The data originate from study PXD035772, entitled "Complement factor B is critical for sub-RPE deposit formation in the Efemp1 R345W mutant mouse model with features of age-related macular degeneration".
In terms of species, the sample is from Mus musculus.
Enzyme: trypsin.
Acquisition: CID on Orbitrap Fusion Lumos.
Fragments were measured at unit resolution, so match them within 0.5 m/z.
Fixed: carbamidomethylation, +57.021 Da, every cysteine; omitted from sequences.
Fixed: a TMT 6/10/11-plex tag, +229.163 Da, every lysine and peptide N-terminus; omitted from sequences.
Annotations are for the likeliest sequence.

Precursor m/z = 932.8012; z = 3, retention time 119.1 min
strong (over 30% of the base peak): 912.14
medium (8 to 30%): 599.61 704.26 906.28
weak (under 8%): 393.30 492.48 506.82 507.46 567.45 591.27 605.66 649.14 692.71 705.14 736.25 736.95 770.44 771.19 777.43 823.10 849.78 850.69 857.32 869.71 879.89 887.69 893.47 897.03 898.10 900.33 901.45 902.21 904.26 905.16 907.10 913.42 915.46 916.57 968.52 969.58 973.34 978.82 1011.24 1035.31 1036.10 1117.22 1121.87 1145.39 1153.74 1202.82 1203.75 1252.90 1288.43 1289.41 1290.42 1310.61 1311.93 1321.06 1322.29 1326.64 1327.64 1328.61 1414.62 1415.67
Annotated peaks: 599.61 [y9++]; 1326.64 [y10+]; 1202.82 [y17++]
ID: YVYKPVM(+15.99)DQTCCPQYTIR, 90%
Mods: oxidation on M7; Mass error: -1.2 ppm; Bond coverage: 3 of 17; Protein: Arginyl-tRNA--protein transferase 1 (Ate1, Q9Z2A5); Residues: 61-78; Taxon: Mus musculus; Neutral mass: 2795.382 Da; Order not shown by the fragments: V2-D8, T10-R18